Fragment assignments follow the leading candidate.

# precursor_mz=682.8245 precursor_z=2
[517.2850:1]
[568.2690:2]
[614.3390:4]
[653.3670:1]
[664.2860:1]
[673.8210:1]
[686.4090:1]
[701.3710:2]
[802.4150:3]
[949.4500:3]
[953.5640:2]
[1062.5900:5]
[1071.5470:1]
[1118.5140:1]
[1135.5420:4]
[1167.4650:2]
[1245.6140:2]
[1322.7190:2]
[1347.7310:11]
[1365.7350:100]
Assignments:
m/z 517.2850: y(4)
m/z 568.2690: y(9)^2+
m/z 614.3390: y(5)
m/z 664.2860: b(5)
m/z 673.8210: precursor-H2O^2+
m/z 701.3710: y(6)
m/z 802.4150: y(7)
m/z 949.4500: y(8)
m/z 1118.5140: y(9)-NH3
m/z 1135.5420: y(9)
Likeliest peptide: TQWM[+15.9949]TSPPIC[+57.0215]K
Probability: 99%
Formula: C59H93N15O18S2; Backbone bonds with an ion: 6 of 10; Order not shown by the fragments: T1-Q2, P8-K11

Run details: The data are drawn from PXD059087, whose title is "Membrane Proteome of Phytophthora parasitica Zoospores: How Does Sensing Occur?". Biological source: Phytophthora nicotianae. The sample: material: zoospore flagella membrane fraction; time: zoospore stage; medium: V8 liquid medium, then 2% water agar for 7 days, zoospores released in water; extract: membrane-enriched (Mem-PER), SDS-PAGE gel band in-gel tryptic digest. The protease used was trypsin. Analysis was carried out on timsTOF Pro.